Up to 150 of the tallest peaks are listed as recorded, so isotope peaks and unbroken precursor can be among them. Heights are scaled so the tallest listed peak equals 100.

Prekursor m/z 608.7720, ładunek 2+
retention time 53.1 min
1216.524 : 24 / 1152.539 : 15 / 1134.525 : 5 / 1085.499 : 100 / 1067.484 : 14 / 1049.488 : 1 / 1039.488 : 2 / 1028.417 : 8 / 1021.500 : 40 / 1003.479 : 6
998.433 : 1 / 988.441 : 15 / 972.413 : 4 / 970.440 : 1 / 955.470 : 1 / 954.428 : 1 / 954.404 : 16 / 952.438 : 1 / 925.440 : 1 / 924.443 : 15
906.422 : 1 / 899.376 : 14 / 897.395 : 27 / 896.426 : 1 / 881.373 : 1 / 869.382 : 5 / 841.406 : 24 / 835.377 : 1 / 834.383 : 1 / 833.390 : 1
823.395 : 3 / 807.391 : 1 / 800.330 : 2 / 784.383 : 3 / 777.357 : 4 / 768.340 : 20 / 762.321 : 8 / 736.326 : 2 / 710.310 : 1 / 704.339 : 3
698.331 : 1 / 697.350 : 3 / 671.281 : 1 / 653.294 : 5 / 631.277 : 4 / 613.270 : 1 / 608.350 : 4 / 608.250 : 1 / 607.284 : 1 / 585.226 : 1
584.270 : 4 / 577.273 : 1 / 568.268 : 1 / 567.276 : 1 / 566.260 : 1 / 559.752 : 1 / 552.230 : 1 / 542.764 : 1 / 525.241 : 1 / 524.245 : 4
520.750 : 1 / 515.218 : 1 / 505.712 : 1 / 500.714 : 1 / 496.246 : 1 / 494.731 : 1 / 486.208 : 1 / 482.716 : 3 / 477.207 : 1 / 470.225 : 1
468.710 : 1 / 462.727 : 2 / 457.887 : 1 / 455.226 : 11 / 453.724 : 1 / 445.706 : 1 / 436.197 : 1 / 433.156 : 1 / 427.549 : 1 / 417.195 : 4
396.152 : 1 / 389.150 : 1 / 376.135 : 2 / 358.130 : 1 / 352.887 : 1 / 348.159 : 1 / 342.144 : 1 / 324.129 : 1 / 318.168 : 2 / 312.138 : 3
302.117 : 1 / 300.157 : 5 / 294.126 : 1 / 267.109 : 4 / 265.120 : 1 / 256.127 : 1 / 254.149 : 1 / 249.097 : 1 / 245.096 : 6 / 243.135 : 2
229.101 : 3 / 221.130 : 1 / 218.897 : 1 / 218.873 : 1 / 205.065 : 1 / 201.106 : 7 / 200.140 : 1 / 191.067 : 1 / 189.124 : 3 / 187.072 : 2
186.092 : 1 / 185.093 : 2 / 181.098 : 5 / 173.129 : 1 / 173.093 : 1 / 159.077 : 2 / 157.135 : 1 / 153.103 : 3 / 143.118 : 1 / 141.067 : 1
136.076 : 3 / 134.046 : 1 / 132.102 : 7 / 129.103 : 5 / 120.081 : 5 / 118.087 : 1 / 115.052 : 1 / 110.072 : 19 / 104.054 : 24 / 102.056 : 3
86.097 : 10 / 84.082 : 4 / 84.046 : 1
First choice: MPM(ox)GSLEHEGL
Match confidence: almost certain, 99%
Next best: none close
Modifications: oxidation on M3
Calculated mass: 1215.5264 Da
Precursor error: +2.5 ppm
Share of listed intensity explained: 63%
Protein: Protein mono-ADP-ribosyltransferase PARP10 (PARP10, Q53GL7)
Protein's organism: Homo sapiens
Ion assignments:
84.046,immonium E-H2O
86.097,immonium L/I
102.056,immonium E
104.054,immonium M
110.072,immonium H
132.102,y(1)
159.077,EG-CO internal
187.072,EG internal
189.124,y(2)
201.106,a(2)
205.065,M(ox)G internal
229.101,b(2)
243.135,LE internal
245.096,PM(ox) internal
249.097,EH-H2O internal
267.109,EH internal
300.157,y(3)-H2O
302.117,PM(ox)G internal
312.138,b(3)-CH4SO
318.168,y(3)
324.129,HEG internal
358.130,b(3)-H2O
376.135,b(3)
389.150,PM(ox)GS internal
396.152,EHE internal
433.156,b(4)
455.226,y(4)
462.727,y(9)-CH4SO^2+
494.731,y(9)^2+
505.712,b(9)-H2O^2+
566.260,y(5)-H2O
584.270,y(5)
631.277,PM(ox)GSLE internal
697.350,y(6)
762.321,b(7)
784.383,y(7)
823.395,y(8)-H2O
835.377,b(8)-CH4SO
841.406,y(8)
881.373,b(8)-H2O
899.376,b(8)
924.443,y(9)-CH4SO
925.440,y(9)-CH4SO 13C
970.440,y(9)-H2O
988.441,y(9)
1021.500,y(10)-CH4SO
1028.417,b(9)
1067.484,y(10)-H2O
1085.499,y(10)

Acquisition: Sample origin: Homo sapiens. Conditions of this sample: extract: MHC class I immunoprecipitated peptides. These are peptides measured without any protease digest. Mass spectrometer used: orbitrap.